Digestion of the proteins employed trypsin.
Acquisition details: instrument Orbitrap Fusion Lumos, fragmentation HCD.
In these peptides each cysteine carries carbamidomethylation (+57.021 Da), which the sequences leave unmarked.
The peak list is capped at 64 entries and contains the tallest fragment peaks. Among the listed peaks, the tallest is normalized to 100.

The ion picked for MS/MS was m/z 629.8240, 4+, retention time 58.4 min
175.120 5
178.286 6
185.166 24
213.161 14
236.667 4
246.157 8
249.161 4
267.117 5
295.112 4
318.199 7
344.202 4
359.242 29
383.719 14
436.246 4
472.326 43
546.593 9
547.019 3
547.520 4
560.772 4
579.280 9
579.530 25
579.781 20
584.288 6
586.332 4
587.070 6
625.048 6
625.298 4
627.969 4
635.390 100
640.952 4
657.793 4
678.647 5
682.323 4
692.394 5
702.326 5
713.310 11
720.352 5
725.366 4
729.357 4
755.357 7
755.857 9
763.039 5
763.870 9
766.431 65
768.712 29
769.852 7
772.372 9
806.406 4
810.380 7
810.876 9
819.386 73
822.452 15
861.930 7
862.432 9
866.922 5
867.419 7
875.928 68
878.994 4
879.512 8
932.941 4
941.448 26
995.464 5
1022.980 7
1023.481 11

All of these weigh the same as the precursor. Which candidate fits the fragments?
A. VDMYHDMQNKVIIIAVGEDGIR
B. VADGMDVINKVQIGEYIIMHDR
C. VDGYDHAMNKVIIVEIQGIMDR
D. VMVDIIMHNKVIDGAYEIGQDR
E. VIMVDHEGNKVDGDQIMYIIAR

VIMVDHEGNKVDGDQIMYIIAR, option E. The matched b and y ions number 2 for A, 4 for B, 2 for C, 2 for D and 24 for E.

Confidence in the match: 99%
Peak annotations: 175.120 is y1, 185.166 is a2, 213.161 is b2, 236.667 is y4²⁺, 246.157 is y2, 267.117 is internal MY-CO, 295.112 is internal MY, 318.199 is y5²⁺, 344.202 is b3, 359.242 is y3, 383.719 is y6²⁺, 472.326 is y4, 546.593 is b15³⁺, 584.288 is b16³⁺, 627.969 is b17³⁺, 635.390 is y5, 682.323 is b18³⁺, 755.357 is b14²⁺, 755.857 is b14²⁺ iso1, 766.431 is y6, 768.712 is y20³⁺, 806.406 is y21³⁺, 810.380 is b15-H2O²⁺, 810.876 is b15-NH3²⁺, 819.386 is b15²⁺, 866.922 is b16-H2O²⁺, 867.419 is b16-NH3²⁺, 875.928 is b16²⁺, 879.512 is y7, 932.941 is b17-NH3²⁺, 941.448 is b17²⁺, 995.464 is b9, 1022.980 is b18²⁺, 1023.481 is b18²⁺ iso1